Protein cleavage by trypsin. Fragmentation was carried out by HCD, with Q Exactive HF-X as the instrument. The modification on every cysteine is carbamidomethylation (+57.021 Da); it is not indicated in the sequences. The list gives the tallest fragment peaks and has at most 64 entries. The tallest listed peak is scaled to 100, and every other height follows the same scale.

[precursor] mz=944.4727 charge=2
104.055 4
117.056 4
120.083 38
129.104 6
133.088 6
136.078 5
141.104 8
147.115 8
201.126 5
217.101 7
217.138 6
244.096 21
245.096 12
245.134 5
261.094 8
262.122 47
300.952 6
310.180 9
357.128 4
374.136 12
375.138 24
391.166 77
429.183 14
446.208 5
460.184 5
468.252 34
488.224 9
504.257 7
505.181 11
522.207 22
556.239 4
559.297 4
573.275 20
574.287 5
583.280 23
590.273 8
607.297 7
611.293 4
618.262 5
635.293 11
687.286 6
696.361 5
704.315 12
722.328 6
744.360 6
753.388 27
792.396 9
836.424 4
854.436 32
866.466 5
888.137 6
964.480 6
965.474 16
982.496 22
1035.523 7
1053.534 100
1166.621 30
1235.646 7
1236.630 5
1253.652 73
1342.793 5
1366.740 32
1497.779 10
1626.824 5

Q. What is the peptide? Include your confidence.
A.
1. FNEMLSIAQTGIDGTYK [secure]

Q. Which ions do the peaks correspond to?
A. 104.055 (immonium M), 120.083 (immonium F), 129.104 (y1-H2O), 136.078 (immonium Y), 147.115 (y1), 201.126 (LS internal), 217.138 (ML-CO internal), 244.096 (NE internal), 245.096 (b2-NH3), 245.134 (ML internal), 261.094 (EM internal), 262.122 (b2), 310.180 (y2), 357.128 (NEM-H2O internal), 374.136 (b3-NH3), 375.138 (NEM internal), 391.166 (b3), 468.252 (y4), 488.224 (NEML internal), 505.181 (b4-NH3), 522.207 (b4), 583.280 (y5), 607.297 (a5), 618.262 (b5-NH3), 635.293 (b5), 696.361 (y6), 704.315 (b6-H2O), 722.328 (b6), 753.388 (y7), 836.424 (y8-H2O), 854.436 (y8), 964.480 (y9-H2O), 965.474 (y9-NH3), 982.496 (y9), 1035.523 (y10-H2O), 1053.534 (y10), 1166.621 (y11), 1235.646 (y12-H2O), 1236.630 (y12-NH3), 1253.652 (y12), 1366.740 (y13), 1497.779 (y14), 1626.824 (y15)